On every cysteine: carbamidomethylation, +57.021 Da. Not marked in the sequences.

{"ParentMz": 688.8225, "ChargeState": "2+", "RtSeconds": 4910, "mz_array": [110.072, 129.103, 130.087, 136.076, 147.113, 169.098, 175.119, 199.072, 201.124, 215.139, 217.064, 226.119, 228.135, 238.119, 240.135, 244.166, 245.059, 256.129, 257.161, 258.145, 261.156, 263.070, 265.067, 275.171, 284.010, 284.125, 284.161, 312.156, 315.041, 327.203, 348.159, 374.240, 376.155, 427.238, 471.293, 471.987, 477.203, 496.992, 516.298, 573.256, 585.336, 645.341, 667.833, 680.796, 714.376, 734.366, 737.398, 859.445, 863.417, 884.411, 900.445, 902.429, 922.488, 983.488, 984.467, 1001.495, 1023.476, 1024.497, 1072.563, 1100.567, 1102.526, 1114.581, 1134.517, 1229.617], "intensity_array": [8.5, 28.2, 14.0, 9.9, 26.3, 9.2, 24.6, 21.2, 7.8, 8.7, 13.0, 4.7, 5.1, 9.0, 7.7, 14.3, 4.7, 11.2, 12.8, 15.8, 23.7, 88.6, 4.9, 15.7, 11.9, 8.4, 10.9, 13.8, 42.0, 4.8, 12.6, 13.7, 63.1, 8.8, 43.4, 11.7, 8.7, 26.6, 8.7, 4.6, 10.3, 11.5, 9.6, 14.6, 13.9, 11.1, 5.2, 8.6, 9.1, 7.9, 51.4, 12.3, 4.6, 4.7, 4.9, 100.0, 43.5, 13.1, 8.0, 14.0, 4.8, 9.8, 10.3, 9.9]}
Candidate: M[Oxidation]DITGEENPLNK 99%
Modifications: oxidation on M1 | Monoisotopic mass: 1375.6289 Da | Error: +1.1 ppm | Explained intensity: 54% | Backbone bonds with an ion: 10 of 11 | Source protein: Aminopeptidase B (RNPEP, Q9H4A4) | Residues: 383-394 | Order taken from the database: G5-E6
Peak identities:
147.113 → y1 +K
261.156 → y2 +N
374.240 → y3 +L
471.293 → y4 +P
585.336 → y5 +N
714.376 → y6 +E
900.445 → y8 +GE
1001.495 → y9 +T
1114.581 → y10 +I
1229.617 → y11 +D
263.070 → b2 +M[Oxidation]D
376.155 → b3 +I
477.203 → b4 +T
129.103 → y1-H2O
130.087 → y1-NH3
983.488 → y9-H2O
984.467 → y9-NH3
199.072 → b2-CH4SO
245.059 → b2-H2O
312.156 → b3-CH4SO
348.159 → a3
215.139 → IT internal
228.135 → LN internal

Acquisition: Material from Homo sapiens was analysed. The sample: strain: HEK293T; material: cells; method: Q Exactive, data-dependent MS/MS. The peptide ions were fragmented by HCD.